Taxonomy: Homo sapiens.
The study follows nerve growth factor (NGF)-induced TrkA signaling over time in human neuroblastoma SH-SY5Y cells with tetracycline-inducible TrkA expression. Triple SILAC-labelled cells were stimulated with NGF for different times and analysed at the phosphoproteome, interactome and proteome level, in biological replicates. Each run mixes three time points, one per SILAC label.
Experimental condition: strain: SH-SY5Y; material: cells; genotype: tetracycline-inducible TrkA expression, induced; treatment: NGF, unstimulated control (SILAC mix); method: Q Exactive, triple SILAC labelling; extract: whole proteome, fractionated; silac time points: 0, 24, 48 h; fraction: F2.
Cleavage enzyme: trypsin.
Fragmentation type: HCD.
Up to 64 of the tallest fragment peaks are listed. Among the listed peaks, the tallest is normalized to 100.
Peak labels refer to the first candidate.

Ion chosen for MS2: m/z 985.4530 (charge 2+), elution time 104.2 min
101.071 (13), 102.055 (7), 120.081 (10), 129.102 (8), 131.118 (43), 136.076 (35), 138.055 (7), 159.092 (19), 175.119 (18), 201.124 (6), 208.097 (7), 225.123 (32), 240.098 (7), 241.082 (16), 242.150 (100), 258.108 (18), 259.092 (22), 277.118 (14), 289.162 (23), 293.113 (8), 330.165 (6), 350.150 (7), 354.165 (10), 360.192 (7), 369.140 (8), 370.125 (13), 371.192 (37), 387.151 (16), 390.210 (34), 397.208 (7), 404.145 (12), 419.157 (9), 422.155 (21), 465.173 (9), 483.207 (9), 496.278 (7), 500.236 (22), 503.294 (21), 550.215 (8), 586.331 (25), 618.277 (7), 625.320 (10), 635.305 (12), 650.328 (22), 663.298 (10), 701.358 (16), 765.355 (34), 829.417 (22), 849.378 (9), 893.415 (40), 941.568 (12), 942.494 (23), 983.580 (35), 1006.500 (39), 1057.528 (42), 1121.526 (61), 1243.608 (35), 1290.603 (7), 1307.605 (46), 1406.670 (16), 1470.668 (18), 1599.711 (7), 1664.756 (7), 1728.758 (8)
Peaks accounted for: 242.150 = b(2) | 1121.526 = y(9) | 1307.605 = y(10) | 1057.528 = y(9)-CH4SO | 893.415 = y(7) | 1006.500 = y(8) | 371.192 = b(3) | 1243.608 = y(10)-CH4SO | 136.076 = Y immonium | 765.355 = y(6) | 390.210 = y(3) | 225.123 = b(2)-NH3 | 586.331 = y(5)-CH4SO | 289.162 = y(2) | 942.494 = y(8)-CH4SO | 829.417 = y(7)-CH4SO | 259.092 = internal EE | 650.328 = y(5) | 500.236 = b(4) | 503.294 = y(4) | 422.155 = internal EEY | 159.092 = W immonium | 1470.668 = y(11) | 175.119 = y(1) | 258.108 = internal QE | 387.151 = internal QEE | 1406.670 = y(11)-CH4SO | 701.358 = y(6)-CH4SO | 241.082 = internal EE-H2O | 101.071 = Q immonium | 404.145 = internal EEY-H2O | 635.305 = a(5) | 663.298 = b(5) | 354.165 = b(3)-NH3 | 483.207 = b(4)-NH3 | 849.378 = b(6) | 369.140 = internal QEE-H2O | 550.215 = internal QEEY | 1728.758 = y(13) | 293.113 = internal EY | 350.150 = internal YW | 102.055 = E immonium | 1664.756 = y(13)-CH4SO | 1599.711 = y(12) | 240.098 = internal QE-H2O
Ranked matches:
  LQEEYWDLQDM[Oxidation]LTNR (99%)
Mods: oxidation on M11 | Molecular formula: C85H128N22O30S | Theoretical neutral mass: 1968.8887 Da | Mass error: +1.4 ppm | Source protein: Retrotransposon-like protein 1 (RTL1, A6NKG5)